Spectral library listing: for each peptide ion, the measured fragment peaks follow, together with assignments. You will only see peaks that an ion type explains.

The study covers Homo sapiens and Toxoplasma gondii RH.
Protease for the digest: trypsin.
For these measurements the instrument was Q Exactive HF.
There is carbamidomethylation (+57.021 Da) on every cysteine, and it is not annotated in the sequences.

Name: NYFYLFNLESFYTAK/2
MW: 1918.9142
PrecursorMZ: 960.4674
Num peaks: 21
120.081 188 immonium F
130.086 37 y1-NH3
136.076 158 immonium Y
147.112 67 y1
201.123 59 y2-NH3
228.133 101 int(NL)
250.119 378 a2
260.104 92 b2-H2O
278.114 241 b2
283.144 214 int(YF-CO)
311.139 166 int(YF)
319.198 156 y3
357.176 140 int(NLE)
407.170 112 b3-H2O
425.182 848 b3
482.263 198 y4
629.328 209 y5
716.360 417 y6
845.406 970 y7
958.483 765 y8
1219.593 999 y10
Estimated confidence: 0.99

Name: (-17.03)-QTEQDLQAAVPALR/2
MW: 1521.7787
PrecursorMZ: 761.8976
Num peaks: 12
175.119 188 y1
439.267 119 y4-NH3
456.294 999 y4
555.363 277 y5
585.216 759 b5
626.401 437 y6
697.438 893 y7
698.302 160 b6
825.496 908 y8
897.397 619 b8
938.584 284 y9
1053.608 381 y10
Estimated confidence: 0.99

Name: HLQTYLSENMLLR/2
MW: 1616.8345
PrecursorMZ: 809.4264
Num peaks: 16
110.072 25 immonium H
136.076 23 immonium Y
175.120 34 y1
201.123 15 int(LS)
223.156 55 a2
251.151 68 b2
361.199 113 b3-H2O
625.310 16 b5-H2O
646.377 14 y5
862.445 126 y7
975.524 192 y8
1138.588 228 y9
1239.641 466 y10
1349.678 278 y11-H2O
1367.702 999 y11
1480.781 257 y12
Estimated confidence: 0.99

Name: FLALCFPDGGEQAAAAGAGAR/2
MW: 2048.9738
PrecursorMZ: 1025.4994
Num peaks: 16
261.160 20 b2
332.197 34 b3
502.272 12 y6
573.311 22 y7
644.351 15 y8
715.379 24 y9
723.334 15 y16++
843.446 52 y10
972.490 16 y11
1029.514 23 y12
1086.535 283 y13
1201.555 96 y14
1280.605 56 y15-H2O
1298.613 999 y15
1445.681 288 y16
1605.698 205 y17
Estimated confidence: 0.99